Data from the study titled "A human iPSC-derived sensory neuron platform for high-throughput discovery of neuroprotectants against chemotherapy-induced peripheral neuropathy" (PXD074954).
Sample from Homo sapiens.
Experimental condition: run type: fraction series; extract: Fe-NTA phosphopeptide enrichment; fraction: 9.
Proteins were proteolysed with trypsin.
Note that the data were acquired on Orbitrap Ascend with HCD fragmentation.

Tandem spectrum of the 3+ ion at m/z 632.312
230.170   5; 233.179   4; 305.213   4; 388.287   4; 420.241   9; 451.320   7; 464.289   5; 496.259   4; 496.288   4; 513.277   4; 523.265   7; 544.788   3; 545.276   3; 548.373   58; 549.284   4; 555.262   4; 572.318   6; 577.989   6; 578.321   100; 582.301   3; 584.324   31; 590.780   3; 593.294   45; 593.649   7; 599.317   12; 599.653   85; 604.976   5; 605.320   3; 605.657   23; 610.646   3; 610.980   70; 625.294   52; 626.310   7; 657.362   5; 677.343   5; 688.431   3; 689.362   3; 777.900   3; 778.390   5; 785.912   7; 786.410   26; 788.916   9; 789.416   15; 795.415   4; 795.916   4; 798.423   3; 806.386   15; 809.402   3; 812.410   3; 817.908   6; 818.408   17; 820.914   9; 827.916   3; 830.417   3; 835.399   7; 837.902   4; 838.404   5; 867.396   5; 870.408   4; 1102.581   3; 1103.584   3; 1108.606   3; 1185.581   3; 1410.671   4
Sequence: [+304.2071]-DEQEM[+15.9949]RAS[+79.9663]PK[+304.2071] 0.99
PTMs: a TMTpro tag on the N-terminus, oxidation on M5, phosphorylation on S8 and a TMTpro tag on K10
Explained intensity: 47%
Bonds covered: 8 of 9
From protein: E3 ubiquitin-protein ligase MYCBP2 (MYCBP2, O75592)
Location: 2978-2987
Stretches of unproven order: M5-R6
Identified fragments:
230.170   5 "?"; 233.179   4 "?"; 305.213   4 "cleaved tag"; 388.287   4 "?"; 420.241   9 "b1"; 451.320   7 "y1"; 464.289   5 "?"; 496.259   4 "?"; 496.288   4 "y6-H3PO4++"; 513.277   4 "y6-CH4SO++"; 523.265   7 "?"; 544.788   3 "?"; 545.276   3 "y6++"; 548.373   58 "y2"; 549.284   4 "b2"; 555.262   4 "b6++"; 572.318   6 "?"; 577.989   6 "?"; 578.321   100 "?"; 582.301   3 "?"; 584.324   31 "?"; 590.780   3 "b7++"; 593.294   45 "?"; 593.649   7 "?"; 599.317   12 "?"; 599.653   85 "precursor-H3PO4+++"; 604.976   5 "?"; 605.320   3 "?"; 605.657   23 "?"; 610.646   3 "?"; 610.980   70 "precursor-CH4SO+++"; 625.294   52 "b8-H3PO4++"; 626.310   7 "precursor-H2O+++"; 657.362   5 "?"; 677.343   5 "b3"; 688.431   3 "y4-H3PO4"; 689.362   3 "y9-H3PO4++"; 777.900   3 "?"; 778.390   5 "a4"; 785.912   7 "?"; 786.410   26 "y4"; 788.916   9 "?"; 789.416   15 "?"; 795.415   4 "?"; 795.916   4 "?"; 798.423   3 "?"; 806.386   15 "b4"; 809.402   3 "?"; 812.410   3 "?"; 817.908   6 "?"; 818.408   17 "?"; 820.914   9 "?"; 827.916   3 "?"; 830.417   3 "?"; 835.399   7 "?"; 837.902   4 "?"; 838.404   5 "?"; 867.396   5 "?"; 870.408   4 "?"; 1102.581   3 "?"; 1103.584   3 "?"; 1108.606   3 "?"; 1185.581   3 "?"; 1410.671   4 "?"